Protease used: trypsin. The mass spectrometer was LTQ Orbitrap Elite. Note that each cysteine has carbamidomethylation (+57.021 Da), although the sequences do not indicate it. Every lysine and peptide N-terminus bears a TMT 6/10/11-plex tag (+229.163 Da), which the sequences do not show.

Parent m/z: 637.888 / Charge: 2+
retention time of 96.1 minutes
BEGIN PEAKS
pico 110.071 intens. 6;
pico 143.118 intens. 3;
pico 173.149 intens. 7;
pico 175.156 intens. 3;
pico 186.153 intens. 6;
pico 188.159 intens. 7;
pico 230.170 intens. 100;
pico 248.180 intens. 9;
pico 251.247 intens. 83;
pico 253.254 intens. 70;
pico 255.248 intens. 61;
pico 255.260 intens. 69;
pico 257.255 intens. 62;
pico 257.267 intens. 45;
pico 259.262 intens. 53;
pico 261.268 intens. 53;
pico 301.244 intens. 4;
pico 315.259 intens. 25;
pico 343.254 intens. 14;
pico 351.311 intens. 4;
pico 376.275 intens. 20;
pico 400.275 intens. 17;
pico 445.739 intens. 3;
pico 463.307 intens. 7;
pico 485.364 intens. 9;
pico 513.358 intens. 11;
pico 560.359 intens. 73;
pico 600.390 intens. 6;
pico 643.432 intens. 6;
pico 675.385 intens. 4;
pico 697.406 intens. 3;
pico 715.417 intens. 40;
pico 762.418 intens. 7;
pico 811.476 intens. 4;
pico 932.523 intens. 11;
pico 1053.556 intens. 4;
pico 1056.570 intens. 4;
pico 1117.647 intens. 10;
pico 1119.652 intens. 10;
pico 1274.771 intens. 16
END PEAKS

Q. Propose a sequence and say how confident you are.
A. IGISDPSK
How sure: 99%
Next best: none in contention

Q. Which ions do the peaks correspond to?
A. 376.28 y1, 463.31 y2, 560.36 y3, 675.39 y4, 762.42 y5, 932.52 y7, 343.25 b1, 400.28 b2, 513.36 b3, 600.39 b4, 715.42 b5, 697.41 b5-H2O, 315.26 a1, 485.36 a3, 1274.77 parent, 230.17 cleaved tag

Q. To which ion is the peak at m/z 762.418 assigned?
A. m/z 762.418: y5, the last 5 residues (SDPSK), charge 1+.

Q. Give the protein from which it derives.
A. Neuronal cell adhesion molecule (MGAL_10B040741, A0A8B6CBW5), residues 679 to 686; it is shared, with other genes numbering 1.